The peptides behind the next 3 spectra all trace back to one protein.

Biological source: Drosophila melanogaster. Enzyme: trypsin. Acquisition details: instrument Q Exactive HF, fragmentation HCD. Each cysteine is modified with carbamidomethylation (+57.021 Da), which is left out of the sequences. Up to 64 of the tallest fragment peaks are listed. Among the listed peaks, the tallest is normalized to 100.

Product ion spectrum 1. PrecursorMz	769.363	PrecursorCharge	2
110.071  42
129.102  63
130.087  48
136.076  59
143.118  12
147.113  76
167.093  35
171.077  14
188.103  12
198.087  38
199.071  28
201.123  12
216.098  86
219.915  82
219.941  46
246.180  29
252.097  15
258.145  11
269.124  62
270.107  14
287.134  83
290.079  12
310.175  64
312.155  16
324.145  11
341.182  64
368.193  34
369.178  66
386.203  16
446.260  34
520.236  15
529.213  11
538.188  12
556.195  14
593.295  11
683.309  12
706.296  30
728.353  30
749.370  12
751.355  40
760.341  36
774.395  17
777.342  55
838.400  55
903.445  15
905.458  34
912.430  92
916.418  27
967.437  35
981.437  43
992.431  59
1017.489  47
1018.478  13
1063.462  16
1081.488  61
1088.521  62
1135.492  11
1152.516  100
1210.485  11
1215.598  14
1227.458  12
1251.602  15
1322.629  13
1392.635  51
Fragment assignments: {"129.102": "y1-H2O", "130.087": "y1-NH3", "147.113": "y1", "188.103": "a2", "198.087": "b2-H2O", "199.071": "b2-NH3", "216.098": "b2", "246.180": "y2", "258.145": "int. SAV", "269.124": "b3-H2O", "270.107": "b3-NH3", "287.134": "b3", "368.193": "b4-H2O", "369.178": "b4-NH3", "386.203": "b4", "446.260": "y4", "593.295": "y5", "683.309": "b7-NH3", "751.355": "y7", "774.395": "y8-CH4SO", "838.400": "y8", "903.445": "y9-CH4SO", "967.437": "y9", "1017.489": "y10-CH4SO", "1063.462": "y10-H2O", "1081.488": "y10", "1088.521": "y11-CH4SO", "1135.492": "y11-NH3", "1152.516": "y11", "1251.602": "y12", "1322.629": "y13", "1392.635": "y14-NH3"}
What it could be:
#1 QSAVANESGTM[+15.9949]AEVK (99%)

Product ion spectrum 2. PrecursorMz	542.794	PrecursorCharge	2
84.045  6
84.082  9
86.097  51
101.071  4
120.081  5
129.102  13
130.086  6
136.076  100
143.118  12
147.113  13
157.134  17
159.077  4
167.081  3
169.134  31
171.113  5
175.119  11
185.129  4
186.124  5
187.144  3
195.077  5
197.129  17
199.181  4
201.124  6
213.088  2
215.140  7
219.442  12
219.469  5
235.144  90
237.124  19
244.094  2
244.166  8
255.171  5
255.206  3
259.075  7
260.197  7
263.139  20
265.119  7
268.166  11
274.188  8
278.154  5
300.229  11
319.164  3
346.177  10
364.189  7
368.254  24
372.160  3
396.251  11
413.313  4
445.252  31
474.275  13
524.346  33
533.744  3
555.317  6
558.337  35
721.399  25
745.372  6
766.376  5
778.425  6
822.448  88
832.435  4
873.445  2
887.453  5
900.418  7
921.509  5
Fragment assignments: {"86.097": "imm L/I", "136.076": "imm Y", "143.118": "int. LG-CO", "171.113": "int. LG", "175.119": "y1", "201.124": "int. VT", "235.144": "a2", "237.124": "int. TY-CO", "263.139": "b2", "265.119": "int. TY", "274.188": "y2", "346.177": "b3-H2O", "364.189": "b3", "445.252": "y4", "558.337": "y5", "721.399": "y6", "822.448": "y7", "921.509": "y8"}
What it could be:
#1 YVTYLGNVR (99%)

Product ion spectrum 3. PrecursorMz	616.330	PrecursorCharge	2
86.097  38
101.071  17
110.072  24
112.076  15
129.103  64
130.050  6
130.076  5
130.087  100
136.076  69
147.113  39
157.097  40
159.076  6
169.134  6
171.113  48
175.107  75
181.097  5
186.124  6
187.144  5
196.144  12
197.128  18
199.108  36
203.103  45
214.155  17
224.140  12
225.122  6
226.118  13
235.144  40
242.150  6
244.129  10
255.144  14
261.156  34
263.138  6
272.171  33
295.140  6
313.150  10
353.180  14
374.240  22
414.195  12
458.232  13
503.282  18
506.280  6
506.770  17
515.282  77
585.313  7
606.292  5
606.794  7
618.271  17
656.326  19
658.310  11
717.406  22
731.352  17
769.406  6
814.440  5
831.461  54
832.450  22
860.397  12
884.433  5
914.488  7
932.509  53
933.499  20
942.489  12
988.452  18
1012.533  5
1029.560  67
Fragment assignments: {"86.097": "imm L/I", "129.103": "y1-H2O", "130.087": "y1-NH3", "147.113": "y1", "171.113": "int. TP-CO", "175.107": "a2", "181.097": "int. TP-H2O", "199.108": "int. TP", "203.103": "b2", "244.129": "y2-NH3", "261.156": "y2", "295.140": "int. PTN-H2O", "313.150": "int. PTN", "374.240": "y3", "503.282": "y4", "506.280": "y9-H2O(2+)", "506.770": "y9-NH3(2+)", "515.282": "y9(2+)", "656.326": "int. PTNTLE", "831.461": "y7", "914.488": "y8-H2O", "932.509": "y8", "1012.533": "y9-NH3", "1029.560": "y9"}
What it could be:
#1 TTPTNTLELNK (99%)

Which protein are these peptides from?
LD44914p (Dmel\CG1635, Q95TK5).

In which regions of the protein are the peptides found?
QSAVANESGTMAEVK (47-61), YVTYLGNVR (120-128), TTPTNTLELNK (287-297).

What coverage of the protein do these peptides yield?
covered=35; length=448 residues; coverage=8%